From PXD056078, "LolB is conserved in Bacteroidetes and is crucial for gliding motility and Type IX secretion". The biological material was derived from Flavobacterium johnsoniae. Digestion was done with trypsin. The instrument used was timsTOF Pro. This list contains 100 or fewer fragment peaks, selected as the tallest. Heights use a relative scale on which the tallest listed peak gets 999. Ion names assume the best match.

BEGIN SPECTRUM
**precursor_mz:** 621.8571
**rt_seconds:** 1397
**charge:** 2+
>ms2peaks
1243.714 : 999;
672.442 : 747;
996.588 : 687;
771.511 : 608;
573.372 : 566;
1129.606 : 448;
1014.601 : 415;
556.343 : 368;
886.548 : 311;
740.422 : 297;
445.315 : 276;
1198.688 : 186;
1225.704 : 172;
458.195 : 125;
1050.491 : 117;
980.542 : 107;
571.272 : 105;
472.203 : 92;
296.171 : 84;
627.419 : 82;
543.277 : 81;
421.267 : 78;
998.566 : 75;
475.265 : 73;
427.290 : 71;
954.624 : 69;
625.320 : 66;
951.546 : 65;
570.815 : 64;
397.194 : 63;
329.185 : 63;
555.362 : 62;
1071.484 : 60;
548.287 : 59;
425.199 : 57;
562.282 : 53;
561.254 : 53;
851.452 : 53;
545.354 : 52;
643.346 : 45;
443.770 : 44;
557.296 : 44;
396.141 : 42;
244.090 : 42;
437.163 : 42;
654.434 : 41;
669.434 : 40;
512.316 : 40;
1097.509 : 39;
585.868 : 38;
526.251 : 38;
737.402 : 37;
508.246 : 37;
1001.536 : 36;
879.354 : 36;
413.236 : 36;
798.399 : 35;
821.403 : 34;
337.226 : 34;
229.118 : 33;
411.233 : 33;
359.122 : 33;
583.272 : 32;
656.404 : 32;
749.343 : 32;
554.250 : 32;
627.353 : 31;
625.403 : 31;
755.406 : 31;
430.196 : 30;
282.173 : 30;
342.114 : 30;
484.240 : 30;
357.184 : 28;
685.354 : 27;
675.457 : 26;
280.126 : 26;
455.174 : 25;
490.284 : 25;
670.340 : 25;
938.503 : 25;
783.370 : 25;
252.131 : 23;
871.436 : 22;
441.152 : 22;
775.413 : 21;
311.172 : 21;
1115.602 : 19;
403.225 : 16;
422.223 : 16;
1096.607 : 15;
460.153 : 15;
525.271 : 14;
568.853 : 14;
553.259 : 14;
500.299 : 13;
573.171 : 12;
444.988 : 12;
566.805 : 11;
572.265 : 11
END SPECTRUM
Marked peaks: 229.12 b_2, 329.19 a_3, 357.18 b_3, 359.12 internal-DQD, 443.77 y_7++, 445.32 y_3, 455.17 b_4-NH3, 472.20 b_4, 512.32 internal-VVQK[Carbamidomethyl], 543.28 a_5, 553.26 b_5-H2O, 554.25 b_5-NH3, 555.36 y_4-H2O, 556.34 y_4-NH3, 571.27 b_5, 573.37 y_4, 670.34 b_6, 672.44 y_5, 771.51 y_6, 798.40 b_7, 886.55 y_7, 996.59 y_8-H2O, 1014.60 y_8, 1096.61 b_9, 1129.61 y_9
Top candidate: LDQDVVQK[Carbamidomethyl]LK
ID confidence: 70%
Runners-up: anything else (prob. 30%)
Observed mass: 1241.700 Da